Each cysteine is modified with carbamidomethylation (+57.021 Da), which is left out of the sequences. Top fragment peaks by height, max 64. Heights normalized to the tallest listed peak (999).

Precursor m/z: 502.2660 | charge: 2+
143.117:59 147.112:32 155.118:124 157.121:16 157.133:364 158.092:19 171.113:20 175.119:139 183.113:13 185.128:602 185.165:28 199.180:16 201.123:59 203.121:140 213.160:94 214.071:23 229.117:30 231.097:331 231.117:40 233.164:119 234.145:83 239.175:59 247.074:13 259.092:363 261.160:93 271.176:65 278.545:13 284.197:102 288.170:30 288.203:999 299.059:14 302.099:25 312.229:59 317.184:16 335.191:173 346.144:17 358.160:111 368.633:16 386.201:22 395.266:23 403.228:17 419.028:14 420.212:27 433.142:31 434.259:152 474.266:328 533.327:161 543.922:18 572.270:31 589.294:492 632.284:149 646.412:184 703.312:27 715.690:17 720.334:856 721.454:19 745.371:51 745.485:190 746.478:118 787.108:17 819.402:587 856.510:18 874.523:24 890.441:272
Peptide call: LAVMDADLR
Certainty: 99%
Molecular formula: C42H74N12O14S
Monoisotopic mass: 1002.5168 Da
Share of listed intensity explained: 64%
Cleavages seen: 8 of 8
Taxon: Bdellovibrio bacteriovorus
Precursor neutral mass: 1002.517 Da
Order not fixed by the main ion series: none
Fragment annotation: 143.117 int AV-CO, 157.133 a2, 158.092 y1-NH3, 171.113 int AV, 175.119 y1, 185.128 b2, 201.123 int DL-CO, 203.121 int VM-CO, 229.117 int DL, 231.117 int VM, 247.074 int MD, 271.176 y2-NH3, 284.197 b3, 288.203 y2, 302.099 int DAD, 346.144 int VMD, 386.201 y3-NH3, 403.228 y3, 433.142 int MDAD, 474.266 y4, 572.270 y5-NH3, 589.294 y5, 703.312 y6-NH3, 720.334 y6, 819.402 y7, 890.441 y8

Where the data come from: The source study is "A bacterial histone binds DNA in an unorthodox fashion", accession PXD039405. Sample conditions: organism: Bdellovibrio bacteriovorus; material: cells; extract: whole cell extract; method: Q Exactive, HCD, 120 min gradient. Digested with trypsin. Peptide fragmentation: HCD.